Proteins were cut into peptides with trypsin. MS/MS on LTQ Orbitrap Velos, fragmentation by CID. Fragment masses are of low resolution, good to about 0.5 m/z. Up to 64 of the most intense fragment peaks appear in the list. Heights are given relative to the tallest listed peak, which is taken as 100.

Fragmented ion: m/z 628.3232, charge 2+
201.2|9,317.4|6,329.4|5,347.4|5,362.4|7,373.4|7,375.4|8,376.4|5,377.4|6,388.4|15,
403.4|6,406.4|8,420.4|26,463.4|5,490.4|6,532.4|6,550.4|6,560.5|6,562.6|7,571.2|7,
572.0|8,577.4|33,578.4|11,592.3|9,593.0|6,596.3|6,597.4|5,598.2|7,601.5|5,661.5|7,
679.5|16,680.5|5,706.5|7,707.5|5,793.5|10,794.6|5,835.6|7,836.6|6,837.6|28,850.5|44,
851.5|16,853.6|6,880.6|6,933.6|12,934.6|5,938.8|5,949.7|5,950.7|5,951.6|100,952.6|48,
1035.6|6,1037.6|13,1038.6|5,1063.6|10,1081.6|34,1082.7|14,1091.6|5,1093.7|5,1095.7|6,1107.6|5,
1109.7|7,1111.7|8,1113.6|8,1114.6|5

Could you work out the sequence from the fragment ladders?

The precursor m/z of 628.3232 at charge 2+ translates to a neutral mass of 1254.632 Da.

y series, reading in from the C-terminus, initial value water plus a proton (19.018):
y? 403.4: +384.4 = residues left unassigned
y? 490.4: +87.0 = S
y? 577.4: +87.0 = S
y? 706.5: +129.1 = E
y? 793.5: +87.0 = S
y? 850.5: +57.0 = G
End of the y ladder to MH+: 405.1 = T with the terminal +304.21

b ions read from the N-terminal end; the starting point is a proton (1.007):
b1 406.4: +405.4 = T with the terminal +304.21
b2 463.4: +57.0 = G
b3 550.4: +87.0 = S
b4 679.5: +129.1 = E
b6 853.6: +174.1 = perhaps S + S
b8 1081.6: +228.0 = possibly D + L/I, or E + V, or M + P, or N + N (order not shown)
From the last b ion to the whole peptide (MH+, less water): 156.0 = R

Partial sequence: [iTRAQ8plex]-TGSESS[gap 228.0]R.

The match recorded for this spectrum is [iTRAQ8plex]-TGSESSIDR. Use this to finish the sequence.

ID accounts for the 228.0 gap (calc. 228.111).
Calculated mass 1254.636 Da; observed 1254.632 Da.

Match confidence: firm
Explained peaks: 850.5 [y8], 1081.6 [b8], 577.4 [y5], 851.5 [y8 isotope], 679.5 [b4], 388.4 [y7-H2O++], 1082.7 [b8 isotope], 578.4 [y5 isotope], 1063.6 [b8-H2O], 793.5 [y7], 406.4 [b1], 661.5 [b4-H2O], 706.5 [y6], 835.6 [b6-H2O], 490.4 [y4], 560.5 [y5-NH3], 853.6 [b6], 532.4 [b3-H2O], 550.4 [b3], 403.4 [y3], 794.6 [y7 isotope], 463.4 [b2], 680.5 [b4 isotope]